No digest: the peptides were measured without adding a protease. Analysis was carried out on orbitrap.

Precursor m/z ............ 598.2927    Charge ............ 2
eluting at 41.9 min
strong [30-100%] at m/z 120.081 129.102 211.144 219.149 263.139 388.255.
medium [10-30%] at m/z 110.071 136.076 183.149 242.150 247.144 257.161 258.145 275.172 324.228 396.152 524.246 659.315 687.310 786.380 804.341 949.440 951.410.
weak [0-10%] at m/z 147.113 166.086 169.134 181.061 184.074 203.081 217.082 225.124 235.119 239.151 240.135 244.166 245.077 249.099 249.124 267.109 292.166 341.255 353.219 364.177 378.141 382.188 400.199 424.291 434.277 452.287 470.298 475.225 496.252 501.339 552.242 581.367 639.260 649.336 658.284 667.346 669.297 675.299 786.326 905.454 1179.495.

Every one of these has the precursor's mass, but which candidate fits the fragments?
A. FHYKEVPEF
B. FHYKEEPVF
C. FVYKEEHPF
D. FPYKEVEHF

(C)
In terms of matched b and y ions, the counts are 1 for A, 1 for B, 9 for C and 1 for D.

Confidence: 0.99
Labelled peaks:
110.071,imm H
120.081,imm F
136.076,imm Y
166.086,y1
219.149,a2
247.144,b2
263.139,y2
378.141,internal EEH-H2O
382.188,y3-H2O
396.152,internal EEH
400.199,y3
475.225,y7 2+
524.246,internal KEEH
649.336,b5-H2O
658.284,y5
667.346,b5
786.380,y6
949.440,y7